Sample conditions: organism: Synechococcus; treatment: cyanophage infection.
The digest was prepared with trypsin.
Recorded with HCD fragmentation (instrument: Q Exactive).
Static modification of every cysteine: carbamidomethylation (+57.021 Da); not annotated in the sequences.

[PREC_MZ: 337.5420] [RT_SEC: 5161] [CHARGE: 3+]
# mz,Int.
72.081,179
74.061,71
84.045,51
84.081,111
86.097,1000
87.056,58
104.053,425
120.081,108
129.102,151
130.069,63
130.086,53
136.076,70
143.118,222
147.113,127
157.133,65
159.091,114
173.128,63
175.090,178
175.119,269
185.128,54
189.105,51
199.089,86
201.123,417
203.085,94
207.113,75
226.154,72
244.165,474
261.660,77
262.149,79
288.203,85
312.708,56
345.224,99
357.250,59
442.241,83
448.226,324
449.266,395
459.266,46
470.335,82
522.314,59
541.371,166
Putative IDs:
* LGRPDALLR [90%]
Modified residues: none
Precursor mass error: +0.9 ppm
Bond coverage: 3 of 8
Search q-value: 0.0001
Observed mass: 1009.604 Da
Ion assignments:
y1	175.119
y2	288.203
y8^2	449.266
a2	143.118
immonium L/I	86.097